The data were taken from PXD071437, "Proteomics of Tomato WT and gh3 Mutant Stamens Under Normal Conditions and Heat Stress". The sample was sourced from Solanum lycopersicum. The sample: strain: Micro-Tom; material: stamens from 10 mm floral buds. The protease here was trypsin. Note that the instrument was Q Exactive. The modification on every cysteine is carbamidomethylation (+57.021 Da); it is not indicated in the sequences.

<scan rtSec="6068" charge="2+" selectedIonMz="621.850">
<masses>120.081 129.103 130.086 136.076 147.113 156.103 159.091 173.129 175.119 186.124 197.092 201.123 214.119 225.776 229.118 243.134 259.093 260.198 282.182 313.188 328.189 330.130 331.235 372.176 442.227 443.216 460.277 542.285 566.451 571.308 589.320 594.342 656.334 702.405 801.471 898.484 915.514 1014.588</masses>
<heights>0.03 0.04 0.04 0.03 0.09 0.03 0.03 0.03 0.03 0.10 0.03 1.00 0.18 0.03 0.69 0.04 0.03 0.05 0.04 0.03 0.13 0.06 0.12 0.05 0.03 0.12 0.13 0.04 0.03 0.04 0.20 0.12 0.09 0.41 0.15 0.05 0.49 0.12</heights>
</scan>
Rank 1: DLVNVLEEAIK
Match probability: 99%
Mods: none
Chemical formula: C55H95N13O19
Calculated monoisotopic mass: 1241.6867 Da
Intensity explained: 89%
Bonds covered: 9 of 10
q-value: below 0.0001
Species: Solanum lycopersicum
Observed mass: 1241.685 Da
Residues whose order the peaks leave open: D1-L2
Explained peaks: 147.113 (y1) | 260.198 (y2) | 331.235 (y3) | 460.277 (y4) | 589.320 (y5) | 702.405 (y6) | 801.471 (y7) | 915.514 (y8) | 1014.588 (y9) | 229.118 (b2) | 328.189 (b3) | 442.227 (b4) | 129.103 (y1-H2O) | 130.086 (y1-NH3) | 571.308 (y5-H2O) | 898.484 (y8-NH3) | 201.123 (a2) | 186.124 (VN-CO internal) | 214.119 (VN internal) | 243.134 (LE internal) | 259.093 (EE internal) | 313.188 (VNV internal) | 330.130 (EEA internal) | 372.176 (LEE internal) | 443.216 (LEEA internal)